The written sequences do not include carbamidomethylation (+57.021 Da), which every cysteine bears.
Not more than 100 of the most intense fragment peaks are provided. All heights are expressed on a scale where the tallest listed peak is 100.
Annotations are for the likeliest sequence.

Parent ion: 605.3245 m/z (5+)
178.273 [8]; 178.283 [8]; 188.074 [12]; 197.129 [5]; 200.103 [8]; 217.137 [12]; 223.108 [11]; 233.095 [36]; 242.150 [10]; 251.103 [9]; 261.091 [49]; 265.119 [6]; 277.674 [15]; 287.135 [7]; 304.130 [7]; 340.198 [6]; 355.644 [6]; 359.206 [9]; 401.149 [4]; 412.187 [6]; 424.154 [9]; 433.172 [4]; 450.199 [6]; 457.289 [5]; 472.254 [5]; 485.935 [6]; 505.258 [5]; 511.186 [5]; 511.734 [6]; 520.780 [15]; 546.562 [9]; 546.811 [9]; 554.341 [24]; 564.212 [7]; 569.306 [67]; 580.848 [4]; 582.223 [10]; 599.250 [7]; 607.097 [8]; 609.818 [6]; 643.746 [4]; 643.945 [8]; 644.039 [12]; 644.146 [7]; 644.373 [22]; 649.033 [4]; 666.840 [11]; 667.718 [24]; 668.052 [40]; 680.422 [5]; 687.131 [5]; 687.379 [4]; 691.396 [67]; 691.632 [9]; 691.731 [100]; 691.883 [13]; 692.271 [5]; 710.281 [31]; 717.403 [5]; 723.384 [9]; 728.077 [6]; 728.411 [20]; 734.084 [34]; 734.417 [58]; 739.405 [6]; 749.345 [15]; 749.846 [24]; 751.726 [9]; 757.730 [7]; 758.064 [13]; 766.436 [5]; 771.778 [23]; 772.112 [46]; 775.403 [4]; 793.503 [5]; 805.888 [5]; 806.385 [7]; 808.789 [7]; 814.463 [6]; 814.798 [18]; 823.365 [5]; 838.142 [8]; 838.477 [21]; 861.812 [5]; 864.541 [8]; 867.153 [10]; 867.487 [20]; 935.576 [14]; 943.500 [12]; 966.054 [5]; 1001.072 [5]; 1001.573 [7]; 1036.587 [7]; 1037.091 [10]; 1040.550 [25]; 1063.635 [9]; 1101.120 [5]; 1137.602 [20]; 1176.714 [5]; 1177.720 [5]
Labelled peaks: 457.29 y4; 554.34 y5; 277.67 y5²⁺; 717.40 y6; 359.21 y6²⁺; 943.50 y8; 472.25 y8²⁺; 1040.55 y9; 520.78 y9²⁺; 1137.60 y10; 569.31 y10²⁺; 644.04 y17³⁺; 1001.07 y18²⁺; 667.72 y18³⁺; 1036.59 y19²⁺; 691.40 y19³⁺; 734.08 y20³⁺; 771.78 y21³⁺; 814.46 y22³⁺; 838.14 y23³⁺; 867.15 y24³⁺; 261.09 b2; 424.15 b3; 511.19 b4; 582.22 b5; 710.28 b6; 823.37 b7; 564.21 b5-H2O; 692.27 b6-H2O; 233.10 a2; 200.10 int(AQ); 223.11 int(YS-CO); 242.15 int(QL); 251.10 int(YS); 287.14 int(SAQ); 340.20 int(PNK); 450.20 int(YSAQ); 644.37 y17³⁺ isotope; 668.05 y18³⁺ isotope; 691.73 y19³⁺ isotope; 734.42 y20³⁺ isotope; 772.11 y21³⁺ isotope; 838.48 y23³⁺ isotope; 867.49 y24³⁺ isotope; 1001.57 y18²⁺ isotope; 1037.09 y19²⁺ isotope
Assignment: MEYSAQLQAALARIPNKPPPEYPGPRK (prob. 99%)
Modifications: none
Elemental formula: C136H216N38O38S
Bond coverage: 15 of 26
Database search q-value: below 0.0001
Observed mass: 3021.586 Da

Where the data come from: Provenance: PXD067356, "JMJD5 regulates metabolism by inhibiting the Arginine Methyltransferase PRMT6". Species in the dataset: Homo sapiens and Mus musculus. Experimental condition: genotype: JMJD5 wild type. Peptides were produced with trypsin as the protease. MS instrument: Orbitrap Fusion Lumos | fragmentation: HCD.